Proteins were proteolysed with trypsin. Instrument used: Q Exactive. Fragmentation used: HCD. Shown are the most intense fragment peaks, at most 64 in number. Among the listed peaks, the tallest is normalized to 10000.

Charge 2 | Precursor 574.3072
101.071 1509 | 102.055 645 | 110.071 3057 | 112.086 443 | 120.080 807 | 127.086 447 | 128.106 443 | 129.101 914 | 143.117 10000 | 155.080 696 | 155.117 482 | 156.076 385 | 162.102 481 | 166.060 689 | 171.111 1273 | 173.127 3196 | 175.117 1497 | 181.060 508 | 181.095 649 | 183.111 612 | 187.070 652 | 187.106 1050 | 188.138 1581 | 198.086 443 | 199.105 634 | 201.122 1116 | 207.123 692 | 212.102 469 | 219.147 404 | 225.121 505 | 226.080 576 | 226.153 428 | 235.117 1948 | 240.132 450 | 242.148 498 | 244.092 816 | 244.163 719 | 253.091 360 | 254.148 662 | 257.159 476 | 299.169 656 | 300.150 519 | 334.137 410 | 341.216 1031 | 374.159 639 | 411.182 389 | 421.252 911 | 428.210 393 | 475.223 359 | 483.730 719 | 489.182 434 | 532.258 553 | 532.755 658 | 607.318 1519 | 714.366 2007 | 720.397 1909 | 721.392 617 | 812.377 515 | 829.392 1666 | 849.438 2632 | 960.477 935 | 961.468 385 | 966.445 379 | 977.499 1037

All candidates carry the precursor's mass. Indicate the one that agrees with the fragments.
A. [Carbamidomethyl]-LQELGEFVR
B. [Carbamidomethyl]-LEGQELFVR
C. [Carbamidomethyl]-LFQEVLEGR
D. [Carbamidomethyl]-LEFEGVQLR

A - [Carbamidomethyl]-LQELGEFVR.

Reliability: 90%
Fragment matches: {"101.071": "imm(Q)", "102.055": "imm(E)", "112.086": "imm(R-NH3)", "120.080": "imm(F)", "143.117": "a1", "171.111": "b1", "175.117": "y1", "257.159": "y2-NH3", "299.169": "b2", "300.150": "internal ELG", "334.137": "internal GEF", "411.182": "b3-NH3", "421.252": "y3", "428.210": "b3", "607.318": "y5", "720.397": "y6", "849.438": "y7", "960.477": "y8-NH3", "977.499": "y8"}